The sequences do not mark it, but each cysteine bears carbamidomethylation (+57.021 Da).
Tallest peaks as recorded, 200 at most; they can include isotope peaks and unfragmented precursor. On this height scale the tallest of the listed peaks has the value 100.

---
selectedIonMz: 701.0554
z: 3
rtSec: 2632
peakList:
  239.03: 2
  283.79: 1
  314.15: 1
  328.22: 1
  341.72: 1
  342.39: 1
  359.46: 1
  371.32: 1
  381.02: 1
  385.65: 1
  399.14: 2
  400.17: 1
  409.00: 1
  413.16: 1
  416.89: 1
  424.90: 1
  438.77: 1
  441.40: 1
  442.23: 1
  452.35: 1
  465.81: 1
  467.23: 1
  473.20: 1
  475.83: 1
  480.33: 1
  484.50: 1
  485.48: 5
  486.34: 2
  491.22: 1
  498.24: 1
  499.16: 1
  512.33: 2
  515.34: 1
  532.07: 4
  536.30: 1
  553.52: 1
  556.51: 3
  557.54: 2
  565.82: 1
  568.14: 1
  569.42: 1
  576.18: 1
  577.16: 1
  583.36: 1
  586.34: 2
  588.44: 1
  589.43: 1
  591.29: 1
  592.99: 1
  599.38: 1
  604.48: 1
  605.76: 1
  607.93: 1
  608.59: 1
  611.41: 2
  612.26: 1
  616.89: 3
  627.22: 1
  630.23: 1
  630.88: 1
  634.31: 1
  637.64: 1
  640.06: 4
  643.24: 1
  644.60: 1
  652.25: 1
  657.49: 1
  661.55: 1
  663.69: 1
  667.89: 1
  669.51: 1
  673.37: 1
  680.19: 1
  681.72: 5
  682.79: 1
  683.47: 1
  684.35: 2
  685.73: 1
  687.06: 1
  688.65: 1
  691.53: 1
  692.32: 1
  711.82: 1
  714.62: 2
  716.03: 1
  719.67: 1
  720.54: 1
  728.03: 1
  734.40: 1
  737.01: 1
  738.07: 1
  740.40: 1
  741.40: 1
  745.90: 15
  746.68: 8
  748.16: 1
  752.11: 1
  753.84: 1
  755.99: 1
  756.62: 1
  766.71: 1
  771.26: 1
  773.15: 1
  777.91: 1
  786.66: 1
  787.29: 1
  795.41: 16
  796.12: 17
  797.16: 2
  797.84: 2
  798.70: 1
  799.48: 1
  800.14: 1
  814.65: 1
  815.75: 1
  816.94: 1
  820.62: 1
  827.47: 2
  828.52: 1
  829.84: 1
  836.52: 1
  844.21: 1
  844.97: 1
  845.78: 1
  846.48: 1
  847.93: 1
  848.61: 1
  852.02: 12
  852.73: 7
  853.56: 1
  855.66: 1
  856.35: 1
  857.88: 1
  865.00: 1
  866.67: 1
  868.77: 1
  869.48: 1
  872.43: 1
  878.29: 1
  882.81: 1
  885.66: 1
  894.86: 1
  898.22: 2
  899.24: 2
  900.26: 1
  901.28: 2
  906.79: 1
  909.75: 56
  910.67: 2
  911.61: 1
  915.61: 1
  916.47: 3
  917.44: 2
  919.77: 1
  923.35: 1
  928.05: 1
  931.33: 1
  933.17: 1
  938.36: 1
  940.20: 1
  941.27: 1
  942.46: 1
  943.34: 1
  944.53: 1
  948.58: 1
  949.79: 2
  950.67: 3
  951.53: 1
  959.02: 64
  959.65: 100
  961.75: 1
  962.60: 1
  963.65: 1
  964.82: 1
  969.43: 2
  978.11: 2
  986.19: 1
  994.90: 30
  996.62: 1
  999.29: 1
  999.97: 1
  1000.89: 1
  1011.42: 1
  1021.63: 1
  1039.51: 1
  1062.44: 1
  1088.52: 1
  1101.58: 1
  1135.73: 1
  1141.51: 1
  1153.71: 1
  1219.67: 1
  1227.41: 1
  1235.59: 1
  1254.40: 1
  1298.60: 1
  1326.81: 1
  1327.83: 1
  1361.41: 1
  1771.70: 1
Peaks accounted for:
959.02 y(17)++
909.75 y(16)++
994.90 y(18)++
795.41 y(14)++
745.90 y(13)++
852.02 y(15)++
681.72 y(12)++
640.06 y(17)+++
532.07 y(9)++
616.89 y(11)++
512.33 b(5)
Leading candidate: IAVDLVEEGLITKEEALMK
Confidence: very high, 99%
Modifications: none
Monoisotopic mass: 2100.1388 Da
Backbone bonds with an ion: 9 of 18
Source protein: Pyruvate, phosphate dikinase (ppdK, A0A136WJ78)
Protein's organism: Anaerotignum neopropionicum

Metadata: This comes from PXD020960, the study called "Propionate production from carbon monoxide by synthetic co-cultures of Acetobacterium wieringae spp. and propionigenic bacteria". The study's record names Acetobacterium wieringae and Anaerotignum neopropionicum DSM 3847. The study asks how a synthetic co-culture of the carboxydotrophic acetogen Acetobacterium wieringae strain JM and the propionigenic Anaerotignum neopropionicum converts carbon monoxide into propionate. Co-cultures grown on CO with acetate were sampled for proteomics at the acetogenic phase (day 4) and at later propionigenic phases (days 11 and 15); gel lanes were cut into slices and measured separately. Conditions of this sample: strain: Acetobacterium wieringae strain JM + Anaerotignum neopropionicum DSM 3847; material: cell pellet; treatment: carbon monoxide with 20 mM acetate; medium: basal medium with 1 mM formate, 0.1 g/L yeast extract, 20 mM acetate, CO/N2/CO2 (50:30:20) headspace; time: day 4; extract: SDS lysate, in-gel trypsin digest; fraction: gel slice 1. For digestion, trypsin was used. For these measurements the instrument was LTQ Orbitrap and fragmentation was done by CID. Fragments were measured at unit resolution, so match them within 0.5 m/z.